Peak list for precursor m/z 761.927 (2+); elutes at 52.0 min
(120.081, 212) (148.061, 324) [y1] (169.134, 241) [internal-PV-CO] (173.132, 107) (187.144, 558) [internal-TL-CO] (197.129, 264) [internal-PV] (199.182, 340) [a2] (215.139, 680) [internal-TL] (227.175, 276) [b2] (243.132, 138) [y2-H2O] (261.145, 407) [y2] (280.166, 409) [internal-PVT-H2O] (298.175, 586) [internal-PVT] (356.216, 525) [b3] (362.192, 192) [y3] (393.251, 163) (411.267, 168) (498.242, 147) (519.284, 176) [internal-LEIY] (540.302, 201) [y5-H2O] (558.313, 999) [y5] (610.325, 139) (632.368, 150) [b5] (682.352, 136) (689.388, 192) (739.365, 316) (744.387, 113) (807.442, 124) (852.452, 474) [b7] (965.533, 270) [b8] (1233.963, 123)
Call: ILEIYYGIPVTLE - 98%
Chemical formula: C74H115N13O21 | Explained intensity: 79% | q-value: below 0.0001 | Protein: Outer membrane efflux protein (Celly_1894, F0RCM0) | Position in protein: 431-443 | Taxon: Cellulophaga lytica | Residues the ladder does not order: I4-Y5, Y6-G7, P9-V10

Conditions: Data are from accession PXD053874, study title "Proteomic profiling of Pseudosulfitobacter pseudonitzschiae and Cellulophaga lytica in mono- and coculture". Organisms in this study: Cellulophaga lytica and Pseudosulfitobacter pseudonitzschiae. Experimental condition: material: cells from agar colonies; medium: RMAR agar (1.2% agar). Protease: trypsin. Instrument = Orbitrap Exploris 480; fragmentation = HCD.